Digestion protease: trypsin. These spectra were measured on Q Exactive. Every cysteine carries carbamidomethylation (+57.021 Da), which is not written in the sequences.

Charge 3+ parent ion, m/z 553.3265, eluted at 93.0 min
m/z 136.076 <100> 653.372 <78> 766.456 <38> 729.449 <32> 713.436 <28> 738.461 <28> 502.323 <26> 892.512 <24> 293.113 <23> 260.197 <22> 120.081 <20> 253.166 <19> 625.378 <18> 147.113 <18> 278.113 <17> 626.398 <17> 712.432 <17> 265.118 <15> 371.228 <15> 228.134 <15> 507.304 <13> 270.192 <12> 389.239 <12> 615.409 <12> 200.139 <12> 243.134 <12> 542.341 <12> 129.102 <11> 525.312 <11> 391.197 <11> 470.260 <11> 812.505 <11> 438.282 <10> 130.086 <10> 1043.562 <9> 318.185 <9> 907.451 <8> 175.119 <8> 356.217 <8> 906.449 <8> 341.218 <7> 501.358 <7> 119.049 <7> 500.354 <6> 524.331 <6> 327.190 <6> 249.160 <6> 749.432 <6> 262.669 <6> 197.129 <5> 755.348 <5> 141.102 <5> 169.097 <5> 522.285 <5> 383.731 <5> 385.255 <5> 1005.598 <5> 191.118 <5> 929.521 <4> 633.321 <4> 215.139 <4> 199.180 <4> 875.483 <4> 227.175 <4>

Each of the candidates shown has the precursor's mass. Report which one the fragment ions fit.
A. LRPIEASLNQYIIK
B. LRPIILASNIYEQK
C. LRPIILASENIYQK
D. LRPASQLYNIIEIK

LRPASQLYNIIEIK, labeled D. The counts of b and y ions that match are 4 for A, 2 for B, 2 for C and 18 for D.

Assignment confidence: 99%
Peak labels: y_1 = 147.113; y_2 = 260.197; y_3 = 389.239; y_4 = 502.323; y_5 = 615.409; y_6 = 729.449; y_7 = 892.512; y_8 = 1005.598; b_2 = 270.192; b_4 = 438.282; b_5 = 525.312; b_6 = 653.372; b_6++ = 327.190; b_7 = 766.456; b_7++ = 383.731; b_8 = 929.521; b_9 = 1043.562; b_9++ = 522.285; y_1-H2O = 129.102; y_1-NH3 = 130.086; y_3-H2O = 371.228; y_7-NH3 = 875.483; b_2-NH3 = 253.166; b_3-H2O++ = 175.119; b_5-H2O = 507.304; b_6-H2O++ = 318.185; b_7-NH3 = 749.432; a_6 = 625.378; a_7 = 738.461; PA-CO internal = 141.102; PA internal = 169.097; II-CO internal = 199.180; NI-CO internal = 200.139; IE-CO internal = 215.139; II internal = 227.175; NI internal = 228.134; IE internal = 243.134; YN internal = 278.113; NII internal = 341.218; IIE internal = 356.217; LYN internal = 391.197; NIIE internal = 470.260; immonium Y = 136.076